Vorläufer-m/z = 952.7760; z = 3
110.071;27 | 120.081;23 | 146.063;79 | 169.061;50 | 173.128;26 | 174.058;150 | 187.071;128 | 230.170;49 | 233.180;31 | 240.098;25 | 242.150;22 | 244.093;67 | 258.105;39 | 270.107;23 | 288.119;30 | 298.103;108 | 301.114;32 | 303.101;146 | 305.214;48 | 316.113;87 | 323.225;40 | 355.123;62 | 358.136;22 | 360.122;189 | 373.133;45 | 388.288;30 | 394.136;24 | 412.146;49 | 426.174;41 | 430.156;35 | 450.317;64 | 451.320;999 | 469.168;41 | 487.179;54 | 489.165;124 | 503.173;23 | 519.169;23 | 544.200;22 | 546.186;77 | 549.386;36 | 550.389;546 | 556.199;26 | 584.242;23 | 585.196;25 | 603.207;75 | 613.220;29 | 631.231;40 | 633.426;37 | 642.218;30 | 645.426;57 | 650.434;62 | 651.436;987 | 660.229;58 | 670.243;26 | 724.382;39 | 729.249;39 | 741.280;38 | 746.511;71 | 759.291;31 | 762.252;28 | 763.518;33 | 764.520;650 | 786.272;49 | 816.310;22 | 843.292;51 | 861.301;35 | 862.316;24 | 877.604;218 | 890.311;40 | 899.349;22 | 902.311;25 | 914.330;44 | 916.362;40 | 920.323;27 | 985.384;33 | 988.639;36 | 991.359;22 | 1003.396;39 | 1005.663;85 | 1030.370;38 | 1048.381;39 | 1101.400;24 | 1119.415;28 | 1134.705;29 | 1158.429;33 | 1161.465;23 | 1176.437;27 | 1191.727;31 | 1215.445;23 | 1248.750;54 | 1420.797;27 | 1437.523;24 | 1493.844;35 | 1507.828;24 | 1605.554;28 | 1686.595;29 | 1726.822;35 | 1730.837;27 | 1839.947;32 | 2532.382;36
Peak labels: y1 451.320, y2 550.389, y3 651.436, y4 764.520, y5 877.604, y6 1005.663, y7 1134.705, y8 1191.727, y9 1248.750, y11 1420.797, y12 1507.828, b1 174.058, b2 303.101, b3 360.122, b4 489.165, b5 546.186, b6 603.207, b7 660.229, b10 861.301, y3-H2O 633.426, y4-H2O 746.511, y6-NH3 988.639, b6-H2O 585.196, b7-H2O 642.218, b8-H2O 729.249, b9-H2O 786.272, b10-H2O 843.292, b11-H2O 914.330, a1 146.063, int EG-H2O 169.061, int EG 187.071, int QL 242.150, int GEG 244.093, int EGE-H2O 298.103, int GEGG 301.114, int EGE 316.113, int EGEG 373.133, cleaved tag 305.214
Best hit: [Acetyl]-MEGEGGGSGGAGTSGDSGDGGEQLLTVK[TMTpro]
Assignment confidence: 0.99
Mods: acetylation on the N-terminus and a TMTpro tag on K28 | Formula: C108[13C]7H187N31[15N]2O49S | Theoretical neutral mass: 2855.3052 Da | Matched intensity: 73% | Bond coverage: 19 of 27 | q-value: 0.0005 | Protein match: Ribosomal protein S6 kinase (Rps6ka5, D3ZY17) | Precursor neutral mass: 2855.306 Da | Order not shown by the fragments: S8-G10, A11-D16, G18-D19

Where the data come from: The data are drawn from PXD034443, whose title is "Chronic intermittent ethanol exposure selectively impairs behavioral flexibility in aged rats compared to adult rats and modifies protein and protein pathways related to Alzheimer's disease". Sample source (organism): Rattus norvegicus. The sample: material: hippocampus; time: aged (70 weeks old at start); tmt mix: ethanol gavage and water gavage rats; fraction: 6. Proteolysis: trypsin. Tandem mass spectra were obtained on Q Exactive HF.